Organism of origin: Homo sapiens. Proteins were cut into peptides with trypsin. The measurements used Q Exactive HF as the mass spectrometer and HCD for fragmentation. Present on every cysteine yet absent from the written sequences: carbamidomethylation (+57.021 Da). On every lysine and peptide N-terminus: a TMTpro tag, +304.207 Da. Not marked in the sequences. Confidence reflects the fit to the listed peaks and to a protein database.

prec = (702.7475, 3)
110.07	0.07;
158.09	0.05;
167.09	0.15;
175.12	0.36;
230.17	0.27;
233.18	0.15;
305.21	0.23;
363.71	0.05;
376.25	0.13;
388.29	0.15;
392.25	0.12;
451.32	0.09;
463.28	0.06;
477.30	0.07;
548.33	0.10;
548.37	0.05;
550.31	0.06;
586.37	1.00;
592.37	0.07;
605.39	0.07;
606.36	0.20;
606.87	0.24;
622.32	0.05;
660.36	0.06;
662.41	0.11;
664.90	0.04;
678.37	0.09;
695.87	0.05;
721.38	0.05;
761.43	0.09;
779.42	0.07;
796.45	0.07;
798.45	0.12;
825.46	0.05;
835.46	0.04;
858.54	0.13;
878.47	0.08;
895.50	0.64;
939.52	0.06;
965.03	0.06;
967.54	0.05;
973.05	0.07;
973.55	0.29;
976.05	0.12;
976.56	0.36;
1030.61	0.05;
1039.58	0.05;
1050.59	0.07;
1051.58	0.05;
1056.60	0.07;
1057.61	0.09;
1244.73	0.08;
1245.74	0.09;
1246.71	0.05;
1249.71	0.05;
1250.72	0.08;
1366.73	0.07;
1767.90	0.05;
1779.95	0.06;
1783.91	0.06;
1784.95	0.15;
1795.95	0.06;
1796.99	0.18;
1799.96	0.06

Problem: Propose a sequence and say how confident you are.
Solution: {"SASQTKPPDGALAVR": "99%"}

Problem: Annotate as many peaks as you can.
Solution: y_1 (175.12), y_6 (586.37), y_8 (798.45), y_9 (895.50), b_1 (392.25), b_2 (463.28), b_3 (550.31), b_4 (678.37), b_5 (779.42), b_6++ (606.36), y_1-NH3 (158.09), y_9-NH3 (878.47), int. QTK (662.41), cleaved tag (305.21), b_6++ iso1 (606.87)

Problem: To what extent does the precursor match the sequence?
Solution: Error +5.5 ppm vs. calculated m/z 702.7436.

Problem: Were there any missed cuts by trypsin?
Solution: None.